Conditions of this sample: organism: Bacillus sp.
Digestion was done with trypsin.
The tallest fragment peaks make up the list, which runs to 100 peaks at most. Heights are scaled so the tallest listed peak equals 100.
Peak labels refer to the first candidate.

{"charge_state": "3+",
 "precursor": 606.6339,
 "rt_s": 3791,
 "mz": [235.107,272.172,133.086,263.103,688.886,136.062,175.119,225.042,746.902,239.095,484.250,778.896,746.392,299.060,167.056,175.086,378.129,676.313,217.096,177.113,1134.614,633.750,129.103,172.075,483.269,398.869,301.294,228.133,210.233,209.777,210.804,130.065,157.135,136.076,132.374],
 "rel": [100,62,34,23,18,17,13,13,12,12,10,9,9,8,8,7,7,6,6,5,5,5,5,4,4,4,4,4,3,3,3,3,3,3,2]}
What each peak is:
y(1) 175.119
y(2) 272.172
b(2) 263.103
b(3) 378.129
y(4)-CH4SO 484.250
a(2) 235.107
internal LN 228.133
Putative peptide: DFDALNILRPDM(+15.99)EPR - strong, 90%
PTMs: oxidation on M12; Molecular formula: C78H124N22O26S; Monoisotopic mass: 1816.8778 Da; Error: +1.1 ppm; Intensity explained: 50%; Observed mass: 1816.880 Da; Order taken from the database: D1-F2, A4-E13